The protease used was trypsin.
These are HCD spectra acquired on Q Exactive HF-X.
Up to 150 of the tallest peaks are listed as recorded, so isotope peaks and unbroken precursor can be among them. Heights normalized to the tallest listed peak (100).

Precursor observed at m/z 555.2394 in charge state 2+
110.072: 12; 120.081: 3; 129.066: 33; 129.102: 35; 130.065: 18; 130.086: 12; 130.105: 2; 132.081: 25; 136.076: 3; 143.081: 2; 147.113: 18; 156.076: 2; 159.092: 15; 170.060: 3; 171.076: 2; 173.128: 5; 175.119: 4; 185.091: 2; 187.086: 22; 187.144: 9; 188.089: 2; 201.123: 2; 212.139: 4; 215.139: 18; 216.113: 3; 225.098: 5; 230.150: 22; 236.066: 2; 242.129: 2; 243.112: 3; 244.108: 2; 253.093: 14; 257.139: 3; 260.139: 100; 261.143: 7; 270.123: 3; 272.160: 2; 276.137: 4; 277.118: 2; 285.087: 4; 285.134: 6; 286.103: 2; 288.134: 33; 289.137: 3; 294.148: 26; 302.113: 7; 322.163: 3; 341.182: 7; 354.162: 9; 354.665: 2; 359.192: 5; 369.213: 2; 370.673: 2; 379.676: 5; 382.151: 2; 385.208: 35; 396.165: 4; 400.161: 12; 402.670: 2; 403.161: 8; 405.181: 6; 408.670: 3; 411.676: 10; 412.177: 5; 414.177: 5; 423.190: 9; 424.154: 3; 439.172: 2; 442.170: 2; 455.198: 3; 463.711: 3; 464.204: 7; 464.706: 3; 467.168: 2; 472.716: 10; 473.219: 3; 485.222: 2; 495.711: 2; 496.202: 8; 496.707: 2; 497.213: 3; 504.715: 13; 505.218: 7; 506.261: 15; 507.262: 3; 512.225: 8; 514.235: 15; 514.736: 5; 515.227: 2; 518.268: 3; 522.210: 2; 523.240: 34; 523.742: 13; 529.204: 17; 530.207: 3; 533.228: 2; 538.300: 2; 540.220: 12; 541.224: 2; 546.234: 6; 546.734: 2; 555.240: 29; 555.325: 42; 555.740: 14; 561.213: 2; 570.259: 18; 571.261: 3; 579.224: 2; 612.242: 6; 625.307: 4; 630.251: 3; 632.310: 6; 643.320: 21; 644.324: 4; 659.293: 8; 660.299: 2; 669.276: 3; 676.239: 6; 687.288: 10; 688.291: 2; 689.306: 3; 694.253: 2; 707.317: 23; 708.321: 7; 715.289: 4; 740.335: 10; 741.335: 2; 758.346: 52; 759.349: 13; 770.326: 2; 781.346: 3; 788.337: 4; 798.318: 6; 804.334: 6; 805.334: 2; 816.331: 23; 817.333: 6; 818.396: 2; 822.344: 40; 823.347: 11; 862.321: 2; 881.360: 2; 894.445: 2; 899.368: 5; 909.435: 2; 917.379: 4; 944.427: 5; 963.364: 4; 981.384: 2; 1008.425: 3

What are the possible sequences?
TWDHFEM(+15.99)K
Confidence: near certain

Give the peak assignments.
110.072 Imm-H, 120.081 Imm-F, 129.102 y1-H2O+, 130.086 y1-NH3+, 130.105 y1-H2O+ 13C, 147.113 y1+, 159.092 Imm-W, 225.098 internal DH-CO, 230.150 y2-CH4SO+, 253.093 internal DH, 257.139 internal HF-CO, 260.139 a2+, 261.143 a2+ 13C, 270.123 b2-H2O+, 276.137 y2-H2O+, 277.118 y2-NH3+, 285.134 internal HF, 288.134 b2+, 289.137 b2+ 13C, 294.148 y2+, 302.113 internal WD, 322.163 y5-CH4SO++, 354.162 y5++, 354.665 y5++ 13C, 359.192 y3-CH4SO+, 379.676 y6-CH4SO++, 396.165 internal HFE-H2O, 400.161 internal DHF, 402.670 y6-H2O++, 403.161 b3+, 405.181 y3-H2O+, 408.670 b6++, 411.676 y6++, 412.177 y6++ 13C, 414.177 internal HFE, 423.190 y3+, 424.154 internal FEM(+15.99), 439.172 internal WDH, 472.716 y7-CH4SO++, 473.219 y7-CH4SO++ 13C, 495.711 y7-H2O++, 496.202 y7-NH3++, 496.707 y7-NH3++ 13C, 504.715 y7++, 505.218 y7++ 13C, 506.261 y4-CH4SO+, 507.262 y4-CH4SO+ 13C, 512.225 a4+, 522.210 b4-H2O+, 523.240 parent-CH4SO++, 523.742 parent-CH4SO++ 13C, 529.204 internal DHFE, 530.207 internal DHFE 13C, 540.220 b4+, 541.224 b4+ 13C, 546.234 parent-H2O++, 546.734 parent-H2O++ 13C, 555.240 parent++, 555.740 parent++ 13C, 561.213 internal HFEM(+15.99), 570.259 y4+, 571.261 y4+ 13C, 643.320 y5-CH4SO+, 644.324 y5-CH4SO+ 13C, 659.293 a5+, 660.299 a5+ 13C, 669.276 b5-H2O+, 687.288 b5+, 688.291 b5+ 13C, 689.306 y5-H2O+, 707.317 y5+, 708.321 y5+ 13C, 758.346 y6-CH4SO+, 759.349 y6-CH4SO+ 13C, 788.337 a6+, 798.318 b6-H2O+, 804.334 y6-H2O+, 805.334 y6-H2O+ 13C, 816.331 b6+, 817.333 b6+ 13C, 822.344 y6+, 823.347 y6+ 13C, 899.368 b7-CH4SO+, 944.427 y7-CH4SO+, 963.364 b7+, 1008.425 y7+

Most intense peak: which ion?
That's a2+ at m/z 260.139, in other words the first 2 residues (TW), charge 1+, minus CO.

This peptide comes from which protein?
40s ribosomal protein s20 (A0A0F7SJL9), residues 75 to 82.